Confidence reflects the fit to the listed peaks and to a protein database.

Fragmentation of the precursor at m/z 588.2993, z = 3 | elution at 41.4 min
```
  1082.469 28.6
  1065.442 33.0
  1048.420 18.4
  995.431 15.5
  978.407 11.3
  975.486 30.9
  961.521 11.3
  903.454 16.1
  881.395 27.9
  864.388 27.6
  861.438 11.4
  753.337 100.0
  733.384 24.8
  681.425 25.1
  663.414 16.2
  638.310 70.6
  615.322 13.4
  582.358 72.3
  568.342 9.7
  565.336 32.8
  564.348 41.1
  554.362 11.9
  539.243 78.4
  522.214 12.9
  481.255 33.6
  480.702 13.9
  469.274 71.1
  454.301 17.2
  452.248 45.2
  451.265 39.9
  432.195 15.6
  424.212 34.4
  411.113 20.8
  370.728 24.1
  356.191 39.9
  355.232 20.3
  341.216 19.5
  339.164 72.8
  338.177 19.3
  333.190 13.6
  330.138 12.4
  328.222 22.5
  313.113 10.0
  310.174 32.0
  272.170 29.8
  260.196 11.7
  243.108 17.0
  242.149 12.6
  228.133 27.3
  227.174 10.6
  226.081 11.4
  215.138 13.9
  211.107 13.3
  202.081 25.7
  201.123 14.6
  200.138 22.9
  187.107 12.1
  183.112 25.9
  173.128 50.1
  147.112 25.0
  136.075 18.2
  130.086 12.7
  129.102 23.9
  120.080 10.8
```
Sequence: QVQLLVSNQDVDNYK
Reliability: very high
Monoisotopic mass: 1761.8897 Da
Precursor mass error: -7.7 ppm
Intensity explained: 72%
Bonds covered: 13 of 14
Species: Homo sapiens
Precursor neutral mass: 1761.876 Da
Order not fixed by the main ion series: Q1-V2
Marked peaks: y_1 = 147.112; y_2 = 310.174; y_3 = 424.212; y_4 = 539.243; y_5 = 638.310; y_6 = 753.337; y_7 = 881.395; y_8 = 995.431; y_9 = 1082.469; b_2 = 228.133; b_3 = 356.191; b_4 = 469.274; b_5 = 582.358; b_6 = 681.425; y_1-H2O = 129.102; y_1-NH3 = 130.086; y_4-NH3 = 522.214; y_7-H2O 2+ = 432.195; y_8-NH3 = 978.407; y_9-NH3 = 1065.442; b_2-NH3 = 211.107; b_3-H2O = 338.177; b_3-NH3 = 339.164; b_4-H2O = 451.265; b_4-NH3 = 452.248; b_5-H2O = 564.348; b_5-NH3 = 565.336; b_6-H2O = 663.414; a_2 = 200.138; a_5 = 554.362; internal VS = 187.107; internal SN = 202.081; internal LL = 227.174; internal QL = 242.149; internal NQ = 243.108; internal SNQ = 330.138; internal VQL = 341.216; internal QLL = 355.232; internal VQLL = 454.301; Imm-Y = 136.075

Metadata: Source organism: Homo sapiens. Digest: trypsin. Tandem mass spectra were obtained by HCD.